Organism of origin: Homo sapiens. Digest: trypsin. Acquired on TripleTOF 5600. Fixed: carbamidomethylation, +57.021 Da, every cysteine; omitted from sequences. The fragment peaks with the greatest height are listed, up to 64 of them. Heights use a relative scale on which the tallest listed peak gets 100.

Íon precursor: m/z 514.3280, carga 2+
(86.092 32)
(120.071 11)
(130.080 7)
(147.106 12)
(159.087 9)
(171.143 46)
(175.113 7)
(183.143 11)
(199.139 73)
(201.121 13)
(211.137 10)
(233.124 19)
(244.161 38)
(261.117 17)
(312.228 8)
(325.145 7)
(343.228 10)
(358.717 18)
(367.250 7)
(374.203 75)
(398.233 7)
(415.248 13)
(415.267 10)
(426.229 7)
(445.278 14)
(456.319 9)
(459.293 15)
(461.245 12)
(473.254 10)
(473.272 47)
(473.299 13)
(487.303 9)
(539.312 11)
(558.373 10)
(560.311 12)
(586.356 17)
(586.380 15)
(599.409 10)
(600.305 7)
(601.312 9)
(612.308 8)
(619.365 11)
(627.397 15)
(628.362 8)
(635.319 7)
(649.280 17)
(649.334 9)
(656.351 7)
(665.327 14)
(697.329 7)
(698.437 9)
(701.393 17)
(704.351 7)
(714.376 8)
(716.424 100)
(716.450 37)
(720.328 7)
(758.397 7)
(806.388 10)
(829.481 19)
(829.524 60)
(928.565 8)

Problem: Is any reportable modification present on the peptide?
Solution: The answer is no.

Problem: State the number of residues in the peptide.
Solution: Number of residues: 9.

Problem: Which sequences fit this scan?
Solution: VVLPYLVPK
Match probability: 0.99

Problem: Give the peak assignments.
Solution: 244.161: y2 | 343.228: y3 | 456.319: y4 | 716.424: y6 | 358.717: y6++ | 829.524: y7 | 415.267: y7++ | 928.565: y8 | 312.228: b3 | 374.203: int. LPY | 473.272: int. VLPY

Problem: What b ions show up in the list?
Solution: b3.